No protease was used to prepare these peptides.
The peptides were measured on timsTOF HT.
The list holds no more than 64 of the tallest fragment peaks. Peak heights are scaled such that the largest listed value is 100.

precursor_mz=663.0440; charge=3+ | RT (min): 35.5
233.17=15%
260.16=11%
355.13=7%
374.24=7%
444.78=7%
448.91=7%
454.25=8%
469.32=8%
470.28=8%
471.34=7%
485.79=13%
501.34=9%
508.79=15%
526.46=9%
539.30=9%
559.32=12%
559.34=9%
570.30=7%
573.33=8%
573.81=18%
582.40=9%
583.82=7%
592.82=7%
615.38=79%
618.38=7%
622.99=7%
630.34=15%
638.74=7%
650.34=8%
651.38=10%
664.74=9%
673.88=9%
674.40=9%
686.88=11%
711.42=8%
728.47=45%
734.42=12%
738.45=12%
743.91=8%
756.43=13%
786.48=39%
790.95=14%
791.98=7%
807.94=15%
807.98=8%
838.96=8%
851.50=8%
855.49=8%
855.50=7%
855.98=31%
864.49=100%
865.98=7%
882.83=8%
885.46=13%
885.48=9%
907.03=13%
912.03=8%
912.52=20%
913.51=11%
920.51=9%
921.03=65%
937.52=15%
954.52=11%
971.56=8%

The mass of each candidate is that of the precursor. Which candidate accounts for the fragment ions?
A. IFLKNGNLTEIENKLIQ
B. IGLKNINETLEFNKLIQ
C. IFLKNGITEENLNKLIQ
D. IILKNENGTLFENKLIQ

Which one? C, IFLKNGITEENLNKLIQ. b and y ion matches: 10 for A, 9 for B, 14 for C and 10 for D.

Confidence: near certain
Fragment ions: a2 (233.17) | y2 (260.16) | b3 (374.24) | NLNK internal (470.28) | y4 (501.34) | b9(2+) (508.79) | y10-17(2+) (592.82) | y5 (615.38) | b11(2+) (630.34) | b12(2+) (686.88) | y6 (728.47) | b7 (786.48) | b14(2+) (807.94) | b15-18(2+) (855.49) | b15-17(2+) (855.98) | b15(2+) (864.49) | b16-18(2+) (912.03) | b16-17(2+) (912.52) | b16(2+) (921.03) | y16(2+) (937.52) | y8-17 (954.52) | y8 (971.56)